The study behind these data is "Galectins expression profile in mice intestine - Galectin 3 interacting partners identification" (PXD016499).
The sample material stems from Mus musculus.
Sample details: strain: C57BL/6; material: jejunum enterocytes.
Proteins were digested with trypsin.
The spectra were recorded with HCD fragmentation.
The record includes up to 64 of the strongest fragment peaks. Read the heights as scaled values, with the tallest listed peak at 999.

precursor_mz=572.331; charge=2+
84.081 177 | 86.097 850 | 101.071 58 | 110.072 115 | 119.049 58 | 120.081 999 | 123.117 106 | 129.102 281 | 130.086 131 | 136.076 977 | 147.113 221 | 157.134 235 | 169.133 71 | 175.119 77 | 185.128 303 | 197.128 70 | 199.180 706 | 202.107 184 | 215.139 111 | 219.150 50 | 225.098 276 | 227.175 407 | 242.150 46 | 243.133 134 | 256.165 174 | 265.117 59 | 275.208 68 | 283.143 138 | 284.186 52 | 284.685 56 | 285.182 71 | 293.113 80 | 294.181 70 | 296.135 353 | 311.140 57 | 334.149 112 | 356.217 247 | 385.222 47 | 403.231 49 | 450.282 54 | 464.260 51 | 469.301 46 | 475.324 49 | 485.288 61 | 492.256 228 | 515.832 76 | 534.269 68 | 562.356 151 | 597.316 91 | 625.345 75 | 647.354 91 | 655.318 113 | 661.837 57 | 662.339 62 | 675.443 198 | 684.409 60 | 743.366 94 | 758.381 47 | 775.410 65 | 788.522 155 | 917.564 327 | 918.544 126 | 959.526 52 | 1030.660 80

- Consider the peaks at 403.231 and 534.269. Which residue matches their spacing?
  The gap is 131.038, which matches methionine (M), residue mass 131.040.

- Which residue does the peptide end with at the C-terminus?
  K, that is, lysine.

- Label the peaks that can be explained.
  147.113 -> y1 +K | 403.231 -> y3 +QQ | 534.269 -> y4 +M | 647.354 -> y5 +L | 775.410 -> y6 +Q | 959.526 -> y8 +AL | 185.128 -> b2 +LA | 256.165 -> b3 +A | 129.102 -> y1-H2O | 130.086 -> y1-NH3 | 758.381 -> y6-NH3 | 157.134 -> a2 | 84.081 -> immonium K-NH3 | 86.097 -> immonium L/I | 101.071 -> immonium Q

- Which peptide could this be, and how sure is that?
  LAALQLMQQK
Certainty: almost certain
Further peaks fit a co-eluting peptide: ILEIISSLKK [z=2] - 227.175 -> b2 | 275.208 -> y2 | 356.217 -> b3 | 469.301 -> b4 | 475.324 -> y4 | 562.356 -> y5 | 675.443 -> y6 | 788.522 -> y7 | 917.564 -> y8